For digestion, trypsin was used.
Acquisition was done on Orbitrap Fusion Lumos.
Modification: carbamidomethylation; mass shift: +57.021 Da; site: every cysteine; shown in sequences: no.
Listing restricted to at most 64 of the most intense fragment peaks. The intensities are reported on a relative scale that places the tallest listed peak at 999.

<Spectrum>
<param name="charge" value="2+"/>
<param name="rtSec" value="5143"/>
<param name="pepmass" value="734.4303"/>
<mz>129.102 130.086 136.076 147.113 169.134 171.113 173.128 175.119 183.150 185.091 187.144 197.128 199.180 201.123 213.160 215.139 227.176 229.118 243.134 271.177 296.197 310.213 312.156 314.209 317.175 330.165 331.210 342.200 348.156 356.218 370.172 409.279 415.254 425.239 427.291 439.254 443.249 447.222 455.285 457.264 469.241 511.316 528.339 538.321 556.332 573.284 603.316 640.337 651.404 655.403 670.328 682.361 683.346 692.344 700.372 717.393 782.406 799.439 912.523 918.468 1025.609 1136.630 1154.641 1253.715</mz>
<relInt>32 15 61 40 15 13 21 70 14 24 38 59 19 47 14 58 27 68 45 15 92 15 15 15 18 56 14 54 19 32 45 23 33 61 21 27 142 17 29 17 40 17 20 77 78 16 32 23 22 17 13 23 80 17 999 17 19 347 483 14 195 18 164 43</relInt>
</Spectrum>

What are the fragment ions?
700.37 = y(7) | 912.52 = y(9) | 799.44 = y(8) | 1025.61 = y(10) | 1154.64 = y(11) | 443.25 = b(4) | 296.20 = b(3)-H2O | 683.35 = y(7)-NH3 | 556.33 = b(5) | 538.32 = b(5)-H2O | 175.12 = y(1) | 229.12 = int. VE | 425.24 = b(4)-H2O | 197.13 = b(2)-H2O | 215.14 = b(2) | 330.17 = int. TVE | 342.20 = int. VEI | 201.12 = int. TV | 370.17 = int. PSGQ | 243.13 = int. EI | 1253.72 = y(12) | 469.24 = int. PSGQV | 187.14 = a(2) | 415.25 = a(4) | 356.22 = int. EIL | 603.32 = y(6) | 455.29 = int. VEIL | 227.18 = int. IL | 185.09 = int. PS | 682.36 = y(7)-H2O | 651.40 = b(6)-H2O | 173.13 = int. TV-CO | 528.34 = a(5) | 199.18 = int. IL-CO | 782.41 = y(8)-NH3 | 1136.63 = y(11)-H2O | 314.21 = b(3) | 312.16 = int. TVE-H2O | 310.21 = int. LVP | 213.16 = int. LV | 331.21 = y(3)

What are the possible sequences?
LTVEILVPSGQVGR
Confidence in the match: very high, 99%